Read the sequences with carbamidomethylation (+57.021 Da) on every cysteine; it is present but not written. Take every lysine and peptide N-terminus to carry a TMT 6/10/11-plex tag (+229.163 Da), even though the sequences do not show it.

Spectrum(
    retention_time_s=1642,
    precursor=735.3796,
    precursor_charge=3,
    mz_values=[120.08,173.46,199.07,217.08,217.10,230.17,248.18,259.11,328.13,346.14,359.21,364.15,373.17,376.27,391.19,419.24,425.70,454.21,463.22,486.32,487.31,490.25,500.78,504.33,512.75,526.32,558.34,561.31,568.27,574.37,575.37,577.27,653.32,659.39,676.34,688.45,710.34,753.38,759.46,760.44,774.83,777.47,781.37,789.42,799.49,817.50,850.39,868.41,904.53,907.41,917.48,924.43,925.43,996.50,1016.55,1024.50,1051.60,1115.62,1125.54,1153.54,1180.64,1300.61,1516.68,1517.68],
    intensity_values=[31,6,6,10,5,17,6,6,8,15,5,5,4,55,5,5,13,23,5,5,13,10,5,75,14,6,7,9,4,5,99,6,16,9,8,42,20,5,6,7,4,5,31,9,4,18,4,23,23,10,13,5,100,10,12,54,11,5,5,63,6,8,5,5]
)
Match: EMYGASGVEFSELAQK
Chance of being right: 99%
Monoisotopic mass: 2203.1237 Da; Precursor error: -3.0 ppm; Intensity explained: 80%; Bond coverage: 15 of 15; Source protein: C-1-tetrahydrofolate synthase, cytoplasmic (CTHT_0045900, G0S9H4); Protein's organism: Chaetomium thermophilum; Stretches of unproven order: none
Annotated peaks: 925.43 = b7 | 575.37 = y3 | 504.33 = y2 | 1153.54 = b9 | 376.27 = y1 | 1024.50 = b8 | 688.45 = y4 | 120.08 = F immonium | 781.37 = b5 | 904.53 = y6 | 868.41 = b6 | 710.34 = b4 | 817.50 = y5 | 230.17 = whole tag | 653.32 = b3 | 346.14 = int. EFS-H2O | 487.31 = y2-NH3 | 1051.60 = y7 | 490.25 = b2 | 996.50 = a8 | 907.41 = b7-H2O | 217.08 = int. SE | 1300.61 = b10 | 558.34 = y3-NH3 | 199.07 = int. SE-H2O | 1180.64 = y8 | 753.38 = a5 | 463.22 = int. VEFS | 359.21 = b1 | 1517.68 = b12 iso1 | 486.32 = y2-H2O | 364.15 = int. EFS | 1125.54 = a9 | 1516.68 = b12 | 850.39 = b6-H2O | 799.49 = y5-H2O | 373.17 = int. SGVE

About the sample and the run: The material is from Thermochaetoides thermophila. Recorded for this sample: strain: CGMCC 3.17990; material: mycelium; medium: CCM medium; time: 3 days growth; temperature: 30, 50 and 55 °C mixed in one TMT set; fraction: 15. The proteins had been digested by trypsin. Fragment spectra were generated by HCD and measured on Q Exactive Plus.